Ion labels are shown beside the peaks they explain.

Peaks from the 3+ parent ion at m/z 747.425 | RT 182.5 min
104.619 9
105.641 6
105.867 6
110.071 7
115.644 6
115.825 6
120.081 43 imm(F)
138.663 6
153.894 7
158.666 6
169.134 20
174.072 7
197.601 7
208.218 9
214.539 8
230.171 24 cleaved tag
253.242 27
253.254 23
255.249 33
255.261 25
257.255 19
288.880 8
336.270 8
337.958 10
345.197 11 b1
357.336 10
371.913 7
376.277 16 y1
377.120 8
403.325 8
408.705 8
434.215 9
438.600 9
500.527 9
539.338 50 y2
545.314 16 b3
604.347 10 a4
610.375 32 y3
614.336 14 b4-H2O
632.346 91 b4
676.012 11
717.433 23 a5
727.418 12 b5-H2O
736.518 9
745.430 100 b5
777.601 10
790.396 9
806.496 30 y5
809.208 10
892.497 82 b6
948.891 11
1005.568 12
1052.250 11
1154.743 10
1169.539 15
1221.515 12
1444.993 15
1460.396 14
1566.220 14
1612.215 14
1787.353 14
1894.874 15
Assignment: [+229.1629]-DLSSIFILDNSPVAYK[+229.1629], 0.99
Modifications: a TMT 6/10/11-plex tag on the N-terminus and a TMT 6/10/11-plex tag on K16 | Share of listed intensity explained: 51% | Cleavages seen: 9 of 15 | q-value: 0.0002 | Protein match: protein-serine/threonine phosphatase (MGAL_10B070379, A0A8B6F651) | Measured neutral mass: 2239.253 Da | Order taken from the database: L2-S3, I7-S11, P12-V13

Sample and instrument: The sample derives from Mytilus galloprovincialis. Recorded for this sample: material: oocytes; multiplexed conditions: seawater control, DMSO 1.5 M, ethylene glycol 1.5 M, each cryoprotectant with flash freezing or monitored slow freezing; fraction: 7. The peptides result from digestion with trypsin. Source instrument: LTQ Orbitrap Elite.